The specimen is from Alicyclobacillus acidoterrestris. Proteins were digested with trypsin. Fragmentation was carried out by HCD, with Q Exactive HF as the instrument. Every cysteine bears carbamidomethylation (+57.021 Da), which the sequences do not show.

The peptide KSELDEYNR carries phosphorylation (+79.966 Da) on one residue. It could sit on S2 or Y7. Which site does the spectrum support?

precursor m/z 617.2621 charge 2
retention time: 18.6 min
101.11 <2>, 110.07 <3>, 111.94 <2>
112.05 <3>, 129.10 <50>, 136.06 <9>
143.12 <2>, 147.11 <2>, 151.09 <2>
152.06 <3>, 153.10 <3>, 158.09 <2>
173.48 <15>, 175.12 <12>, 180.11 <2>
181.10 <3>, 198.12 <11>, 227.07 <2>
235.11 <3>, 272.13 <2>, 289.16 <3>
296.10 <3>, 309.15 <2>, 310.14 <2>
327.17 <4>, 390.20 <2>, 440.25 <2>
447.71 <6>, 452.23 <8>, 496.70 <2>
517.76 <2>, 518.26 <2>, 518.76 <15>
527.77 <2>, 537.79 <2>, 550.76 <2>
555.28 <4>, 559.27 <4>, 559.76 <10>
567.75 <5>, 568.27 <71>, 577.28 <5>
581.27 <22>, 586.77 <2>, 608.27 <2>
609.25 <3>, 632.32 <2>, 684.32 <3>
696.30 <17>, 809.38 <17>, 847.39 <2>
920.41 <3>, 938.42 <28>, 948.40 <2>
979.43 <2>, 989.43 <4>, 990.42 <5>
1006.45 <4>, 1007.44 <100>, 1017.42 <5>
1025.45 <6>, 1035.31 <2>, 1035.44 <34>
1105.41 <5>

It is on S2, making the peptide KS[Phospho]ELDEYNR. The evidence from y4 at 581.27, y5 at 696.30 and y7 at 938.42 fits S2 and not Y7.

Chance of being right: 0.99
Assigned peaks: y1 = 175.12; y2 = 289.16; y3 = 452.23; y4 = 581.27; y5 = 696.30; y6 = 809.38; y7 = 938.42; y8 = 1105.41; b2 = 296.10; y1-NH3 = 158.09; y2-NH3 = 272.13; y7-H2O = 920.41; y8-H3PO4 = 1007.44; b2-H3PO4 = 198.12; b3-H3PO4 = 327.17; b4-H3PO4 = 440.25; b5-H3PO4 = 555.28; b6-H3PO4 = 684.32; b7-H3PO4 = 847.39; a1 = 101.11; precursor-H3PO4^2 = 568.27